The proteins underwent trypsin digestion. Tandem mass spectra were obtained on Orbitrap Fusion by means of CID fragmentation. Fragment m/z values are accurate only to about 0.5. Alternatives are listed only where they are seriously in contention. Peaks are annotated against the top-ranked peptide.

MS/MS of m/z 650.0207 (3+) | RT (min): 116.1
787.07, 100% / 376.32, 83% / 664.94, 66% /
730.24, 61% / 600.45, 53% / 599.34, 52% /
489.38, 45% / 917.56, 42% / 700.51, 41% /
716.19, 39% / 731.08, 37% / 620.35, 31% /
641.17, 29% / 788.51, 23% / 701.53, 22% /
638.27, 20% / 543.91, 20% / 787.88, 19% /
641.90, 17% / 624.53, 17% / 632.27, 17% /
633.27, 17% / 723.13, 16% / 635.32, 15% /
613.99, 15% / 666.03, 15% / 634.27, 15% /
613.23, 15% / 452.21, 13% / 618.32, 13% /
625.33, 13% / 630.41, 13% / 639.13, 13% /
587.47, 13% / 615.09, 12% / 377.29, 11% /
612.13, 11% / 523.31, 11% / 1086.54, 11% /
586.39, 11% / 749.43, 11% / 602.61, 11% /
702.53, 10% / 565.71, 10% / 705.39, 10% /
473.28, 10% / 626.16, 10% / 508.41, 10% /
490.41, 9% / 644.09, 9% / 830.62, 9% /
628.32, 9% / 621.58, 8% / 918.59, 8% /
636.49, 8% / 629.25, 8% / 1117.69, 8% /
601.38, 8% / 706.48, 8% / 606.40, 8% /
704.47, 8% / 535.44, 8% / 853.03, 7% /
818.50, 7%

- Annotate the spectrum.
  * 376.32 = y(1) +K[+229.1629]
* 489.38 = y(2) +I
* 620.35 = y(3) +M
* 749.43 = y(4) +E
* 587.47 = b(3) +[+229.1629]-VEE
* 716.19 = b(4) +E
* 508.41 = b(7)++ +NQG
* 1086.54 = b(8) +A
* 543.91 = b(8)++
* 600.45 = b(9)++ +L
* 664.94 = b(10)++ +E
* 730.24 = b(11)++ +M
* 787.07 = b(12)++ +I
* 644.09 = precursor-H2O+++
* 377.29 = y(1) isotope
* 490.41 = y(2) isotope

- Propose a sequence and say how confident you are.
  [+229.1629]-VEEENQGALEMIK[+229.1629]
Certainty: 99%

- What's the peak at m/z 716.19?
  It is b(4) at m/z 716.19: the first 4 residues (VEEE), charge 1+.